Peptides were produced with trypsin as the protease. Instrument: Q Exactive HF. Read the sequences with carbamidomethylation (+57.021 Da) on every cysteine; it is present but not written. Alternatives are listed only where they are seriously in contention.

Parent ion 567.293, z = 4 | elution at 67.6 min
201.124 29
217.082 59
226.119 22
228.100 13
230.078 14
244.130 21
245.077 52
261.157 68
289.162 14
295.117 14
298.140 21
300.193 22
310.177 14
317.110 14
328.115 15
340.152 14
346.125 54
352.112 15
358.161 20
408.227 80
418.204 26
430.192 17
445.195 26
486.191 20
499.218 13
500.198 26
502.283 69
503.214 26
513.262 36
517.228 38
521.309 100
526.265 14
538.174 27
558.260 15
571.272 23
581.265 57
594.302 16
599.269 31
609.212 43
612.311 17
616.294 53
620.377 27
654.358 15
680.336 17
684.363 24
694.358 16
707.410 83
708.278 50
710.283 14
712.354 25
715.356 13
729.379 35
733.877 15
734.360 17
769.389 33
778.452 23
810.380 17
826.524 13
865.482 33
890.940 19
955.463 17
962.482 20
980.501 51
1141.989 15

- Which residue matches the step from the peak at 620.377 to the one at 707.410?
  Gap 87.033: serine (S), residue mass 87.032.

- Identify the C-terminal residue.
  K (lysine).

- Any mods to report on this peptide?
  None to report.

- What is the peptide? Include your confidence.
  VSSDNLLVTDEIDSASVLFNK 0.99

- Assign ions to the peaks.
  y4 at 521.309, y6 at 707.410, y3 at 408.227, y2 at 261.157, internal TDE at 346.125, b6 at 616.294, y9 at 980.501, b7 at 729.379, y14 2+ at 769.389, y8 at 865.482, b6-NH3 at 599.269, y5 at 620.377, b5 at 503.214, internal VTDE at 445.195, b7-NH3 at 712.354, y7 at 778.452, internal SVL at 300.193, y2-NH3 at 244.130, y9-H2O at 962.482, b5-NH3 at 486.191, internal DEI at 358.161, internal SDNL at 430.192, internal TDE-H2O at 328.115, internal SDN at 317.110, internal DEI-H2O at 340.152

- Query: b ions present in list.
  b5, b6 and b7.

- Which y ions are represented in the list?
  y2, y3, y4, y5, y6, y7, y8, y9 and y14.